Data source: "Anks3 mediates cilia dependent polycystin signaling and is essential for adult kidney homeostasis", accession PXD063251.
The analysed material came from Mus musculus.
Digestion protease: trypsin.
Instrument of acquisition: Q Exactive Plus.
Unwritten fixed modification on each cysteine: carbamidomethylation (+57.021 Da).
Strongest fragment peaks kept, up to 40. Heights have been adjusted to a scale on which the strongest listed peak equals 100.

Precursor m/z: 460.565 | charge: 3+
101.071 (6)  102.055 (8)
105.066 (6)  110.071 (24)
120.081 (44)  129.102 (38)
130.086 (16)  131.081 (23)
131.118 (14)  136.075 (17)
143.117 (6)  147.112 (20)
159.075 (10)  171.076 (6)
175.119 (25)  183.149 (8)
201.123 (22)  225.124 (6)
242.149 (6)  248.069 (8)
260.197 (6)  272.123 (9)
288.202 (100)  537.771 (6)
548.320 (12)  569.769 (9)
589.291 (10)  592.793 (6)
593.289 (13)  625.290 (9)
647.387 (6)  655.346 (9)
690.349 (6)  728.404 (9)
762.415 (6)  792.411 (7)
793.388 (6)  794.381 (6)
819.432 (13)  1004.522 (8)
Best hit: IQSCVHFM[+15.9949]TLK (99%)
PTMs: oxidation on M8
Molecular formula: C60H98N16O17S2
Organism: Mus musculus
Neutral mass: 1378.673 Da
Peak annotations: 101.071 Q immonium, 110.071 H immonium, 120.081 F immonium, 129.102 y1-H2O, 130.086 y1-NH3, 147.112 y1, 225.124 b2-NH3, 242.149 b2, 260.197 y2, 537.771 y9-CH4SO^2, 569.769 y9^2, 625.290 y10-NH3^2, 655.346 y5, 728.404 y6-CH4SO, 792.411 y6